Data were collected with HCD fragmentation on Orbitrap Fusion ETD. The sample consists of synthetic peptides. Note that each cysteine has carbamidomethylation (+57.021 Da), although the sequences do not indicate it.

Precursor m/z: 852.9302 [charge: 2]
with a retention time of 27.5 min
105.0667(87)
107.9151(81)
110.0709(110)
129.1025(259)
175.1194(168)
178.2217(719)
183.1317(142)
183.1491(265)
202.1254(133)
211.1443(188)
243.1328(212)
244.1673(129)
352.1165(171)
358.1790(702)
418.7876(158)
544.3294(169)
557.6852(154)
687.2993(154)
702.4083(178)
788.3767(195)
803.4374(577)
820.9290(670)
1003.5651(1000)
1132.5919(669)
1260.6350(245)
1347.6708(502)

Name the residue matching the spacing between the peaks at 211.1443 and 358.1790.
They sit 147.0347 apart, and that matches methionine (M) with oxidation (residue mass 147.0354).

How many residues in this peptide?
It has 15 residues.

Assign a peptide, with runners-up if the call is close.
PLM(ox)SQESLTSAQLQR
Estimated confidence: high, 99%

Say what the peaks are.
1003.5651 = y9, 358.1790 = b3, 820.9290 = parent-CH4SO²⁺, 1132.5919 = y10, 803.4374 = y7, 1347.6708 = y12, 183.1491 = a2, 1260.6350 = y11, 211.1443 = b2, 702.4083 = y6, 544.3294 = y4, 175.1194 = y1

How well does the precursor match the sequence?
Theory gives m/z 852.9329; the error is then -3.2 ppm.